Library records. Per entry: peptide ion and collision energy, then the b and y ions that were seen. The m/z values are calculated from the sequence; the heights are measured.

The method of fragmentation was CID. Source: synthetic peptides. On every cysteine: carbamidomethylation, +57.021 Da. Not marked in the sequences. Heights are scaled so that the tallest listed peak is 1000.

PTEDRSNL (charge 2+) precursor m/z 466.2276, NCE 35
199.108 = 276 "b2"; 246.145 = 26 "y2";
328.150 = 66 "b3"; 333.177 = 13 "y3";
343.659 = 39 "b6 2+"; 400.680 = 947 "b7 2+";
417.701 = 39 "y7 2+"; 443.177 = 368 "b4";
489.278 = 145 "y4"; 599.278 = 66 "b5";
604.305 = 250 "y5"; 686.310 = 39 "b6";
733.348 = 1000 "y6"; 800.353 = 66 "b7";
834.395 = 487 "y7"

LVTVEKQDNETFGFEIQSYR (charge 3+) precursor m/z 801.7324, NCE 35
277.140 = 20 "y4 2+"; 314.207 = 50 "b3";
335.710 = 10 "b6 2+"; 338.182 = 250 "y2";
398.203 = 20 "y6 2+"; 413.276 = 50 "b4";
425.214 = 590 "y3"; 457.253 = 20 "b8 2+";
471.738 = 80 "y7 2+"; 500.248 = 60 "y8 2+";
514.275 = 30 "b9 2+"; 542.318 = 110 "b5";
553.273 = 720 "y4"; 573.783 = 280 "y9 2+";
578.796 = 120 "b10 2+"; 624.306 = 90 "y10 2+";
629.320 = 280 "b11 2+"; 666.357 = 630 "y5";
670.413 = 80 "b6"; 688.828 = 100 "y11 2+";
702.854 = 320 "b12 2+"; 731.365 = 490 "b13 2+";
745.849 = 110 "y12 2+"; 795.400 = 500 "y6";
867.392 = 60 "y14 2+"; 869.420 = 680 "b15 2+";
913.499 = 80 "b8"; 925.962 = 330 "b16 2+";
931.439 = 90 "y15 2+"; 942.468 = 360 "y7";
989.991 = 580 "b17 2+"; 995.961 = 170 "y16 2+";
999.489 = 1000 "y8"; 1027.542 = 60 "b9";
1033.507 = 440 "b18 2+"; 1045.495 = 100 "y17 2+";
1096.019 = 630 "y18 2+"; 1115.039 = 160 "b19 2+";
1145.553 = 30 "y19 2+"; 1146.558 = 280 "y9";
1156.584 = 120 "b10"; 1247.605 = 70 "y10";
1257.632 = 170 "b11"; 1376.648 = 20 "y11";
1404.701 = 80 "b12"; 1461.722 = 30 "b13";
1608.790 = 20 "b14"

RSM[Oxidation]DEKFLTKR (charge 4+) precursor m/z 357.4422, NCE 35
175.119 = 56 "y1"; 202.634 = 19 "y3 2+";
244.140 = 19 "b2"; 259.176 = 56 "y4 2+";
303.214 = 93 "y2"; 307.855 = 463 "y7 3+";
332.711 = 111 "y5 2+"; 341.836 = 1000 "b8 3+";
346.198 = 37 "y8 3+"; 391.176 = 19 "b3";
396.758 = 74 "y6 2+"; 404.262 = 111 "y3";
424.220 = 37 "y10 3+"; 455.708 = 74 "b7 2+";
461.279 = 37 "y7 2+"; 506.203 = 315 "b4";
512.250 = 37 "b8 2+"; 518.793 = 74 "y8 2+"

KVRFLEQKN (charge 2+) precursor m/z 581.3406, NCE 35
228.171 = 100 "b2"; 259.632 = 30 "y4 2+";
261.156 = 50 "y2"; 322.716 = 20 "b5 2+";
384.272 = 50 "b3"; 387.237 = 80 "b6 2+";
389.214 = 160 "y3"; 451.266 = 80 "b7 2+";
467.759 = 100 "y7 2+"; 515.314 = 840 "b8 2+";
517.293 = 120 "y8 2+"; 518.257 = 50 "y4";
531.340 = 100 "b4"; 631.341 = 10 "y5";
644.424 = 130 "b5"; 773.467 = 1000 "b6";
778.409 = 40 "y6"; 901.525 = 380 "b7";
934.510 = 130 "y7"; 1029.620 = 40 "b8";
1033.579 = 220 "y8"

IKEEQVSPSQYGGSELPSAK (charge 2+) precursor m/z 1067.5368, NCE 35
371.229 = 30 "b3"; 402.235 = 250 "y4";
500.271 = 50 "b4"; 515.319 = 120 "y5";
563.791 = 10 "b10 2+"; 612.299 = 10 "y12 2+";
628.330 = 20 "b5"; 644.361 = 30 "y6";
660.825 = 20 "y13 2+"; 702.344 = 30 "b13 2+";
727.398 = 280 "b6"; 731.393 = 40 "y7";
753.875 = 20 "y15 2+"; 788.415 = 50 "y8";
814.430 = 330 "b7"; 845.436 = 220 "y9";
866.923 = 30 "b16 2+"; 911.483 = 20 "b8";
958.965 = 20 "b18 2+"; 994.484 = 40 "b19 2+";
998.515 = 50 "b9"; 1008.500 = 220 "y10";
1010.995 = 70 "y19 2+"; 1126.574 = 80 "b10";
1136.558 = 60 "y11"; 1223.590 = 60 "y12";
1289.637 = 140 "b11"; 1320.643 = 1000 "y13";
1346.659 = 30 "b12"; 1403.680 = 30 "b13";
1407.675 = 930 "y14"; 1490.712 = 20 "b14";
1506.743 = 200 "y15"; 1619.755 = 130 "b15";
1634.802 = 90 "y16"; 1732.839 = 380 "b16";
1763.845 = 40 "y17"; 1892.887 = 30 "y18";
1916.924 = 20 "b18"

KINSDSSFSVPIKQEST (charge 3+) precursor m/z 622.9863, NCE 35
401.719 = 474 "y7 2+"; 533.264 = 211 "b10 2+";
592.294 = 53 "y5"; 766.409 = 105 "b14 2+";
802.430 = 1000 "y7"; 830.931 = 368 "b15 2+";
874.447 = 526 "b16 2+"; 966.453 = 53 "b9";
1065.521 = 263 "b10"

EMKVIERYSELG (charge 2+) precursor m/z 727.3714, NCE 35
389.185 = 48 "b3"; 405.198 = 16 "y4";
483.748 = 16 "y8 2+"; 488.254 = 206 "b4";
525.276 = 48 "b8 2+"; 568.261 = 79 "y5";
597.330 = 540 "y10 2+"; 601.338 = 127 "b5";
633.313 = 349 "b10 2+"; 662.850 = 651 "y11 2+";
689.855 = 635 "b11 2+"; 853.405 = 413 "y7";
886.482 = 95 "b7"; 966.489 = 1000 "y8";
1049.545 = 95 "b8"; 1065.557 = 540 "y9";
1136.577 = 63 "b9"; 1193.652 = 63 "y10";
1265.620 = 63 "b10"

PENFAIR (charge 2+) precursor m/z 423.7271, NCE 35
175.119 = 60 "y1"; 227.103 = 280 "b2";
288.203 = 50 "y2"; 341.146 = 100 "b3";
359.240 = 130 "y3"; 488.214 = 40 "b4";
506.309 = 180 "y4"; 559.251 = 30 "b5";
620.352 = 1000 "y5"; 672.335 = 40 "b6";
749.394 = 260 "y6"

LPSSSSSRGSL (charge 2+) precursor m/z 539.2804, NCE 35
211.144 = 60 "b2"; 298.176 = 20 "b3";
385.208 = 20 "b4"; 401.706 = 20 "b8 2+";
432.257 = 10 "y4"; 434.212 = 10 "y9 2+";
472.240 = 20 "b5"; 473.733 = 170 "b10 2+";
482.738 = 1000 "y10 2+"; 519.289 = 40 "y5";
606.321 = 100 "y6"; 693.353 = 110 "y7";
780.385 = 100 "y8"; 867.417 = 260 "y9";
964.469 = 50 "y10"

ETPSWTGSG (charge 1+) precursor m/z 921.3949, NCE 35
507.220 = 50 "y5"; 601.262 = 60 "b5";
691.305 = 1000 "y7"; 702.309 = 100 "b6";
759.331 = 40 "b7"; 792.352 = 30 "y8";
846.363 = 120 "b8"